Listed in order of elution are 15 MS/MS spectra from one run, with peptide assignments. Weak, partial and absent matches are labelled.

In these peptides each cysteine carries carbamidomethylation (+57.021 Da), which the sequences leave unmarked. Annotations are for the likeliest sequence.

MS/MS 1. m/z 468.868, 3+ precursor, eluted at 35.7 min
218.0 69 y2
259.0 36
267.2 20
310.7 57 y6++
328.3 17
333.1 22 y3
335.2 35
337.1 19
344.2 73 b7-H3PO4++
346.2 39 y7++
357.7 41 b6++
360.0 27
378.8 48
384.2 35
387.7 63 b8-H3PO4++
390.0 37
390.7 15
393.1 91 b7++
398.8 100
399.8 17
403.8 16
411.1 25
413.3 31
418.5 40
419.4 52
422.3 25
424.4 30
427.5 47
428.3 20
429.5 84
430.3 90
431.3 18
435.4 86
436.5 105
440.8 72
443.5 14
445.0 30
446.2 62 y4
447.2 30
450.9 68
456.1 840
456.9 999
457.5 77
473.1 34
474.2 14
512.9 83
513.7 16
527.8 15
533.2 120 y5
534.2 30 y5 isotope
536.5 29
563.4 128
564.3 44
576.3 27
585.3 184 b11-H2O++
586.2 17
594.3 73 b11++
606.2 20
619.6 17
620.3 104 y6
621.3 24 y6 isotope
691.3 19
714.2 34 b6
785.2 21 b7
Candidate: S(ph)KSESDASSLDAK
Match confidence: 0.60
Lower-ranked matches: SKS(ph)ESDASSLDAK (confidence 0.30)
Protein match: Ankyrin-2 (Ank2, Q8C8R3)

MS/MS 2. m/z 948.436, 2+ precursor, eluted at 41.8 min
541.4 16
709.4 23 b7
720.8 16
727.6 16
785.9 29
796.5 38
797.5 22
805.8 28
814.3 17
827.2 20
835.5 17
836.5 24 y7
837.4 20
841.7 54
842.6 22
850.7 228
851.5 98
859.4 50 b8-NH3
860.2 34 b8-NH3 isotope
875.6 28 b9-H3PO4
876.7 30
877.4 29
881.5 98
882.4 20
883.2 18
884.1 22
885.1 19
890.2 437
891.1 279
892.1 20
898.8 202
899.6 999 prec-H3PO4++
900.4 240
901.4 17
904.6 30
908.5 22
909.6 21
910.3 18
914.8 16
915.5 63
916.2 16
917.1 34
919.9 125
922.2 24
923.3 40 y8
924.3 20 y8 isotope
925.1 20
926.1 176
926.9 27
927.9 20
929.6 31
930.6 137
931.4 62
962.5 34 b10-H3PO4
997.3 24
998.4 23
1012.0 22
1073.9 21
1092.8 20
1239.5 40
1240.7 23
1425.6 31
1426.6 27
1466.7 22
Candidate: RLPSSPAS(ph)PSPKGT(ph)PEK
Match confidence: 0.85
Lower-ranked matches: RLPSSPASPS(ph)PKGT(ph)PEK (confidence 0.10)
Explained intensity: 28%
Protein match: Band 4.1-like protein 1 (Epb41l1, Q9Z2H5)

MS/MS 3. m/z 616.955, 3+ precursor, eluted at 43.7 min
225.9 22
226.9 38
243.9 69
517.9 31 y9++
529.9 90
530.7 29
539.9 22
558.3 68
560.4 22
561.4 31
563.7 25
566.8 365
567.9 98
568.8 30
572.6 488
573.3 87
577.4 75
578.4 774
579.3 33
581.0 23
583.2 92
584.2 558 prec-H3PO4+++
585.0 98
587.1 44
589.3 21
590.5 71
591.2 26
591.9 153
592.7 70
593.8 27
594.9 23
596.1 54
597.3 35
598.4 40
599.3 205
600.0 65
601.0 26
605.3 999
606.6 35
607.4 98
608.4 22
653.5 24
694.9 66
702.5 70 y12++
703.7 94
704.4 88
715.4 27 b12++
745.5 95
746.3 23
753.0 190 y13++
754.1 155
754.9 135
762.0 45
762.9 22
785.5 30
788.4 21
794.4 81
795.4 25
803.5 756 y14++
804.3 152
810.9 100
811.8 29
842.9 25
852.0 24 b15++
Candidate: DQTTS(ph)TTHINHISSVK
Match confidence: 0.50
Lower-ranked matches: DQTTSTT(ph)HINHISSVK (confidence 0.15); DQTTSTTHINHIS(ph)SVK (confidence 0.10); DQTTSTTHINHISS(ph)VK (confidence 0.10)
Protein match: Protein FAM171B (Fam171b, Q14CH0)

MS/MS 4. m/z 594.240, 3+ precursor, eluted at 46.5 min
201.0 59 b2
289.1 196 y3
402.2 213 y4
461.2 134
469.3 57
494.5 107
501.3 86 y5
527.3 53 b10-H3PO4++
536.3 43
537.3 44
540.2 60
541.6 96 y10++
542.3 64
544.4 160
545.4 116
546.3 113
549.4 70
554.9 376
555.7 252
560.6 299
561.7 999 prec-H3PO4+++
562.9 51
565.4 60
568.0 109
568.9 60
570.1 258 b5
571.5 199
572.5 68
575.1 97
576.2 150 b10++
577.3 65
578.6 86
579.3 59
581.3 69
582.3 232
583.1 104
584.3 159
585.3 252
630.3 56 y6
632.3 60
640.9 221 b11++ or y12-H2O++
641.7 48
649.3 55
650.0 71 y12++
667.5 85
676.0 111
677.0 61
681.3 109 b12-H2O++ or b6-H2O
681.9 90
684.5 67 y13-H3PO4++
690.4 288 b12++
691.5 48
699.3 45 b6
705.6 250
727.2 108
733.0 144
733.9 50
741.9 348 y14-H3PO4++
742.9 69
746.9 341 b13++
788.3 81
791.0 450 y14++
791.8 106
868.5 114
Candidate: AEDS(ph)SEGHEEEVLGGR
Match confidence: 0.75
Lower-ranked matches: AEDSS(ph)EGHEEEVLGGR (confidence 0.25)
Protein match: Receptor-type tyrosine-protein phosphatase-like N (Ptprn, Q60673)

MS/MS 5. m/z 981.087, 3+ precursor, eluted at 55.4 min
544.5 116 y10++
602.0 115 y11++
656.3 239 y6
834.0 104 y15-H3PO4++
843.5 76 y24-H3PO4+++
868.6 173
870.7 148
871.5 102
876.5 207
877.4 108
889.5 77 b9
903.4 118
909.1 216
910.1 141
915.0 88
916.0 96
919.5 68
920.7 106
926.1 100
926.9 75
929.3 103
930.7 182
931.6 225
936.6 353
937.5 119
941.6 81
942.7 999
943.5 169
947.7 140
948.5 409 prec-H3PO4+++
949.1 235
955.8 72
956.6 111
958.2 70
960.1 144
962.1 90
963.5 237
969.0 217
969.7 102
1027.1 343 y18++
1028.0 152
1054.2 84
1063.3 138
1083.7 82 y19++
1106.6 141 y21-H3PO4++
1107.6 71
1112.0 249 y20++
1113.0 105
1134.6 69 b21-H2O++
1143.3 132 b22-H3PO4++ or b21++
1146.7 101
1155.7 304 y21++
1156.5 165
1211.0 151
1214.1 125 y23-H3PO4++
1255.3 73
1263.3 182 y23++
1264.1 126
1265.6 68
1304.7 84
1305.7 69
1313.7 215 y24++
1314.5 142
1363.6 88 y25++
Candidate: SEVTSQSGLSNSS(ph)DS(ph)LDSSTRPPSVTR
Match confidence: 0.25
Lower-ranked matches: SEVTSQSGLSNS(ph)S(ph)DSLDSSTRPPSVTR (confidence 0.10); SEVTSQSGLSNS(ph)SDS(ph)LDSSTRPPSVTR (confidence 0.05); SEVTSQSGLSNSS(ph)DSLDSS(ph)TRPPSVTR (confidence 0.05)

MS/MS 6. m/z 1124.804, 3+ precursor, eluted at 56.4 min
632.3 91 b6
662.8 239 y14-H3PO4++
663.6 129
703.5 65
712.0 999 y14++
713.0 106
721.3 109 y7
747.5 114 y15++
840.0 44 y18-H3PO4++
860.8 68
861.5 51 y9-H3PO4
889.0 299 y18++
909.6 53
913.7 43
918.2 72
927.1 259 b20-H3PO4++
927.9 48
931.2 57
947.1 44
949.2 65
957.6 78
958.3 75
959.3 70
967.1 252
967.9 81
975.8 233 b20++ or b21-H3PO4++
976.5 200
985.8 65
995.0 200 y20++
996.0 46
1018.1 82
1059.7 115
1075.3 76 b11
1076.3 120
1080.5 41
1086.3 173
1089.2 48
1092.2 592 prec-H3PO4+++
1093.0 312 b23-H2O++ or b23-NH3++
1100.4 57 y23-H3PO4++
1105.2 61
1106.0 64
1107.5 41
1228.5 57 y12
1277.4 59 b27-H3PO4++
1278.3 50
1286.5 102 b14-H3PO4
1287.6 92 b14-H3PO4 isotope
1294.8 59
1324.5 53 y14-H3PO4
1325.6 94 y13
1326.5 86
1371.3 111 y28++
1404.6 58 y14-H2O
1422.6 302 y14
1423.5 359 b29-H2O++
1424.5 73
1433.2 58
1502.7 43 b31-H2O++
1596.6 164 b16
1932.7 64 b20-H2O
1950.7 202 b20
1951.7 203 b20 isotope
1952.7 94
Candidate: SSTEARPGTSTAGT(ph)PDGPEAPPGPDAS(ph)PDASFGK
Match confidence: 0.55
Lower-ranked matches: SSTEARPGTS(ph)TAGTPDGPEAPPGPDAS(ph)PDASFGK (confidence 0.15); SSTEARPGTST(ph)AGTPDGPEAPPGPDAS(ph)PDASFGK (confidence 0.05); SSTEARPGT(ph)STAGTPDGPEAPPGPDAS(ph)PDASFGK (confidence 0.05)
Protein match: Membrane-associated phosphatidylinositol transfer protein 1 (Pitpnm1, O35954)

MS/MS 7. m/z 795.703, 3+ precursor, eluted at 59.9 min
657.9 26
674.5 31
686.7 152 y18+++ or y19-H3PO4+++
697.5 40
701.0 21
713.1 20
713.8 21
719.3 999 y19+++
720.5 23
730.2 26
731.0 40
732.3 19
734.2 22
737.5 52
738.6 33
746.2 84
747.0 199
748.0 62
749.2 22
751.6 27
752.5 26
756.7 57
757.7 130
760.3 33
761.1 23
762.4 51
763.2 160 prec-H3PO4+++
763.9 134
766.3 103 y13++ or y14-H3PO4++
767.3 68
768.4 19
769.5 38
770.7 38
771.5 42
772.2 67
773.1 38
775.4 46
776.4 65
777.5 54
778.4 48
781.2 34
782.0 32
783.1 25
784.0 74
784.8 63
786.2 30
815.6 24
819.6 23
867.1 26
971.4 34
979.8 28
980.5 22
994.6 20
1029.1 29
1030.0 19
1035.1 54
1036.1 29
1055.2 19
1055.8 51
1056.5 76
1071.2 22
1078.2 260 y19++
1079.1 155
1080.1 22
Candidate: TEPVEAEVEST(ph)PHPQPLSTEK
Match confidence: 0.60
Lower-ranked matches: TEPVEAEVESTPHPQPLS(ph)TEK (confidence 0.15); TEPVEAEVES(ph)TPHPQPLSTEK (confidence 0.15); TEPVEAEVESTPHPQPLST(ph)EK (confidence 0.05)
Protein match: Band 4.1-like protein 3 (Epb41l3, Q9WV92)

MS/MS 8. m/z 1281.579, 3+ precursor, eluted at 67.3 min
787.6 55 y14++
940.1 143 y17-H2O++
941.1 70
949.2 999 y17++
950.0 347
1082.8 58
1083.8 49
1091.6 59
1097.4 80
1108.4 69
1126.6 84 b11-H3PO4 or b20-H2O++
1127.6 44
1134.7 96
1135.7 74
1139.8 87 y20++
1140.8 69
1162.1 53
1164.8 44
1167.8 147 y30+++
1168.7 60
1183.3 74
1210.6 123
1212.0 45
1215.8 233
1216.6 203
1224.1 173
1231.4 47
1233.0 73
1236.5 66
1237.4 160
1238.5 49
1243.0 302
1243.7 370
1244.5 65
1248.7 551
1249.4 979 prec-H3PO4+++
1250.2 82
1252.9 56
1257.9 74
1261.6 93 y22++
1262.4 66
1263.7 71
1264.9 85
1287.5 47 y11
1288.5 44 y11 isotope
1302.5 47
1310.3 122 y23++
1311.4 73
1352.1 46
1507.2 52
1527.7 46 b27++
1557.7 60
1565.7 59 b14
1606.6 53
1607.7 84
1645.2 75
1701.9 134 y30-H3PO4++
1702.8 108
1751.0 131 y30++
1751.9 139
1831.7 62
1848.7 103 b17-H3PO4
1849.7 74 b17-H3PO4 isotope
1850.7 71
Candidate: ATAVPDS(ph)LCKTPEDIST(ph)PPEGTKPCLQTPVTSER
Match confidence: 0.40
Lower-ranked matches: ATAVPDS(ph)LCKTPEDIS(ph)TPPEGTKPCLQTPVTSER (confidence 0.20); ATAVPDSLCKT(ph)PEDIST(ph)PPEGTKPCLQTPVTSER (confidence 0.10); ATAVPDSLCKT(ph)PEDIS(ph)TPPEGTKPCLQTPVTSER (confidence 0.05)

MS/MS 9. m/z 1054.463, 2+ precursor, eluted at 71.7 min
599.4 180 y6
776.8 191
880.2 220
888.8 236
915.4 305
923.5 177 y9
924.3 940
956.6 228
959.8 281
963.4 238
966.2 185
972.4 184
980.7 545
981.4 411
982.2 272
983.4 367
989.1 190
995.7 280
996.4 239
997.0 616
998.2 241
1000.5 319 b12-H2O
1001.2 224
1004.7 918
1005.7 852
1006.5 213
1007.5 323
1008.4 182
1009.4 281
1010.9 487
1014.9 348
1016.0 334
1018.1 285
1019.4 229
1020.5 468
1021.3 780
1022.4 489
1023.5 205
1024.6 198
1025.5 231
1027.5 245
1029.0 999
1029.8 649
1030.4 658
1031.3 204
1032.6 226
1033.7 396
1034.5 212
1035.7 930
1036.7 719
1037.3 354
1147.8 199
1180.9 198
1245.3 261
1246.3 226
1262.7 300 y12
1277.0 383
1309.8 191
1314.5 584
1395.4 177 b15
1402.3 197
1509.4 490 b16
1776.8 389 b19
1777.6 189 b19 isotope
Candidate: EAAGGNDSSGATS(ph)PINPAVALE
Match confidence: 0.70
Lower-ranked matches: EAAGGNDS(ph)SGATSPINPAVALE (confidence 0.10); EAAGGNDSS(ph)GATSPINPAVALE (confidence 0.05)
Protein match: Neural cell adhesion molecule L1 (L1cam, P11627)

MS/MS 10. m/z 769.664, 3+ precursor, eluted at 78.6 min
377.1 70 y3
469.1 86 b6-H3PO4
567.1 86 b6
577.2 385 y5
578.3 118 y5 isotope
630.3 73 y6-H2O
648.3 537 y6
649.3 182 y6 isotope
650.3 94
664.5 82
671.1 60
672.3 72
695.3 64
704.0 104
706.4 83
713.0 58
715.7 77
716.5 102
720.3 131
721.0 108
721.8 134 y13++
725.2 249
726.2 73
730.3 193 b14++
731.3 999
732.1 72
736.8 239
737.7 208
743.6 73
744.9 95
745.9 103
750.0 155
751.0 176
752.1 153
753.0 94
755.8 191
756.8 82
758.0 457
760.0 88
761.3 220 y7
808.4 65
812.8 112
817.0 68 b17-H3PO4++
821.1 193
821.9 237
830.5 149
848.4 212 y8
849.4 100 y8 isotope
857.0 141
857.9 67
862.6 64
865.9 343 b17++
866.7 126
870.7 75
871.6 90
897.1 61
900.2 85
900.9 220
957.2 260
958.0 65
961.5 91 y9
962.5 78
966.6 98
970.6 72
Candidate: GS(ph)PTGSSPNNAS(ph)ELSLASLTEK
Match confidence: 0.40
Lower-ranked matches: GS(ph)PTGSS(ph)PNNASELSLASLTEK (confidence 0.30); GSPTGS(ph)SPNNAS(ph)ELSLASLTEK (confidence 0.10); GSPT(ph)GSSPNNAS(ph)ELSLASLTEK (confidence 0.05)
Protein match: Cytospin-B (Specc1, Q5SXY1)

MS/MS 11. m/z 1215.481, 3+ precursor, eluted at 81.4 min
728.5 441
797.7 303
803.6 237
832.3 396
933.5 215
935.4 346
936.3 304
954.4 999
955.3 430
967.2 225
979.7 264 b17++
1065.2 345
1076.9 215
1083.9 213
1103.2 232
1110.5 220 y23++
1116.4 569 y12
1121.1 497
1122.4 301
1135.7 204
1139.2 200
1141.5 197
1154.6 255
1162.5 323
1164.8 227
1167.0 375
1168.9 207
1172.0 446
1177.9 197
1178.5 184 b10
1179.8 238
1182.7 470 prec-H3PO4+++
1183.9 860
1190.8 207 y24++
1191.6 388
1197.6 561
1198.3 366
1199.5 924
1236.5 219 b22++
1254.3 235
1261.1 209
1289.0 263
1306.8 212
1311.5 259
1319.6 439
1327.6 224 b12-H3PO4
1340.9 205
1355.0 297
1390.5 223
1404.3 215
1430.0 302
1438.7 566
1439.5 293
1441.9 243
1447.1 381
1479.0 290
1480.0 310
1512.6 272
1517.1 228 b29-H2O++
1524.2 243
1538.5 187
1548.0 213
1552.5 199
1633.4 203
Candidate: LPCNPCST(ph)PASCTSCPSCGPVTGGSPSGHGASM(ox)GR
Match confidence: 0.30
Lower-ranked matches: LPCNPCS(ph)TPASCTSCPSCGPVTGGSPSGHGASM(ox)GR (confidence 0.20)

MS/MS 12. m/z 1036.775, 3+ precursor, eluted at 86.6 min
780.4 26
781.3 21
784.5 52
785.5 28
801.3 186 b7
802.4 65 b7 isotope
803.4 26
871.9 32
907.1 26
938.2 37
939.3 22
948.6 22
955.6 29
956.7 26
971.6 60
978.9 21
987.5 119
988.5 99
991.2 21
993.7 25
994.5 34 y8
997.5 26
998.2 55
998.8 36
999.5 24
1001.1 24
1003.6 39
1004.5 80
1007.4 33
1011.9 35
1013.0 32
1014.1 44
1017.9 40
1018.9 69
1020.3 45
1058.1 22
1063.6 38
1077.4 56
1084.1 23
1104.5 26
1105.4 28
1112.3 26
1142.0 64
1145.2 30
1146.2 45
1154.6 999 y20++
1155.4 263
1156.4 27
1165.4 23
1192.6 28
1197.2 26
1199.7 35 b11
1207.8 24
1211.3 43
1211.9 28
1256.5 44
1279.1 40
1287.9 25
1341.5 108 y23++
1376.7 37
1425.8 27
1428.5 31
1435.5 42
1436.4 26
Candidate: NLEAPYIPDVSS(ph)PSDTSNFDVDDDM(ox)LR
Match confidence: 0.70
Lower-ranked matches: NLEAPYIPDVSSPSDTS(ph)NFDVDDDM(ox)LR (confidence 0.10); NLEAPYIPDVS(ph)SPSDTSNFDVDDDM(ox)LR (confidence 0.05)
Protein match: Serine/threonine-protein kinase MRCK beta (Cdc42bpb, Q7TT50)

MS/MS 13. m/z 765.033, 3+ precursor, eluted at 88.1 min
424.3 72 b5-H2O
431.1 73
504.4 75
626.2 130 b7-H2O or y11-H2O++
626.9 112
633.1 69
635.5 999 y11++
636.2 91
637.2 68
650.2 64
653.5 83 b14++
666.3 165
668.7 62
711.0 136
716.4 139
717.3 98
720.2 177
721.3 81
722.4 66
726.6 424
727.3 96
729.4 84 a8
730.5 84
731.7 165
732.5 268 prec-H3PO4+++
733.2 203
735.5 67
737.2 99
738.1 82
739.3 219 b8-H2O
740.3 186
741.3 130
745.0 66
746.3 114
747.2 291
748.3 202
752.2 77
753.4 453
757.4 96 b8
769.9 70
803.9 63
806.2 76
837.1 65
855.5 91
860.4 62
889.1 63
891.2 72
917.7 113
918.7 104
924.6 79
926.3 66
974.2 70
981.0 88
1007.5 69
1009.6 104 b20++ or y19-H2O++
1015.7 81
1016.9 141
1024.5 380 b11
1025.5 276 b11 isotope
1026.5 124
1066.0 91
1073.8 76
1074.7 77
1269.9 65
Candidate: EAGALDSLPGIPLAT(ph)SSEDLEK
Match confidence: 0.30
Lower-ranked matches: EAGALDSLPGIPLATS(ph)SEDLEK (confidence 0.30); EAGALDSLPGIPLATSS(ph)EDLEK (confidence 0.25)
Protein match: Galanin peptides (Gal, P47212)

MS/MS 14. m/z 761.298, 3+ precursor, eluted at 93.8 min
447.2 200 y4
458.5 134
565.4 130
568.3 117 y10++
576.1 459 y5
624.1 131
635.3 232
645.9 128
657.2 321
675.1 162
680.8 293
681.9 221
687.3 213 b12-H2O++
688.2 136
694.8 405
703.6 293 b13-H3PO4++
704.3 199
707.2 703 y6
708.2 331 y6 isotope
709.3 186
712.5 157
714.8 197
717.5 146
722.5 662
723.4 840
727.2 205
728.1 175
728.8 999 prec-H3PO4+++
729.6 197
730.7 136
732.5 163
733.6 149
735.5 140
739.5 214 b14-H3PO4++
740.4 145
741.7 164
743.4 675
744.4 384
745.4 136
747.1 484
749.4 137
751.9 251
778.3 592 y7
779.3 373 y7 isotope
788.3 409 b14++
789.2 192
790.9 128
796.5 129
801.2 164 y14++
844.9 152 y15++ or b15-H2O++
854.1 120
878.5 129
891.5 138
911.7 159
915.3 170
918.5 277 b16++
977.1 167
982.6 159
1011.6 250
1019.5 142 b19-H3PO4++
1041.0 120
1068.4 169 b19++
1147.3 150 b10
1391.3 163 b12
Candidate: S(ph)PESLSS(ph)PAMEDLAMEWGGK
Match confidence: 0.55
Lower-ranked matches: SPES(ph)LSS(ph)PAMEDLAMEWGGK (confidence 0.20); SPESLS(ph)S(ph)PAMEDLAMEWGGK (confidence 0.10); S(ph)PESLS(ph)SPAMEDLAMEWGGK (confidence 0.05)
Protein match: Microtubule-associated protein 1A (Map1a, Q9QYR6)

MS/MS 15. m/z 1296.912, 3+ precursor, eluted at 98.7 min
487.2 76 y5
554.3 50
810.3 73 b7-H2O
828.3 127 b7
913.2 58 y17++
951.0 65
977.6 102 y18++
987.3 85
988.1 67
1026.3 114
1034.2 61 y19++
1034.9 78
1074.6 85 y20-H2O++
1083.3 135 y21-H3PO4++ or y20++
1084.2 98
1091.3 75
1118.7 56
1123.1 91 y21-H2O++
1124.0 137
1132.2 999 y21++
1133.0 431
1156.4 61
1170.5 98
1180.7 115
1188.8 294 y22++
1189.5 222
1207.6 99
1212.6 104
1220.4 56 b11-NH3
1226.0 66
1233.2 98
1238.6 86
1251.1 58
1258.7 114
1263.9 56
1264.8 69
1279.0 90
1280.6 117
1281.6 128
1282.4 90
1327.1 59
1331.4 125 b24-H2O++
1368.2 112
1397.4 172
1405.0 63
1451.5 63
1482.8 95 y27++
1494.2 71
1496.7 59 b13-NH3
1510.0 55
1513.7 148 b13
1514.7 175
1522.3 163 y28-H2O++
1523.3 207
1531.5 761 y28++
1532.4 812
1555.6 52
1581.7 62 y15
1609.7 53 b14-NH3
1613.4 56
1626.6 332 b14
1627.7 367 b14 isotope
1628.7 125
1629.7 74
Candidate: ESGLDYYPPSQYLLPVLEQDGAENTQDS(ph)PDGPASR
Match confidence: 0.80
Lower-ranked matches: ESGLDYYPPSQYLLPVLEQDGAENT(ph)QDSPDGPASR (confidence 0.05)
Protein match: E3 ubiquitin-protein ligase LRSAM1 (Lrsam1, Q80ZI6)

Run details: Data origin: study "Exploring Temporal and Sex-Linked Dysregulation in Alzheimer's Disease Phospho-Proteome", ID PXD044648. Material from Mus musculus was analysed. Conditions of this sample: material: hippocampus; time: 9 months of age; extract: TiO2-enriched phosphopeptides. Enzyme: trypsin. Spectra were acquired by CID fragmentation; the instrument was LTQ Orbitrap Elite. Fragment masses are of low resolution, good to about 0.5 m/z.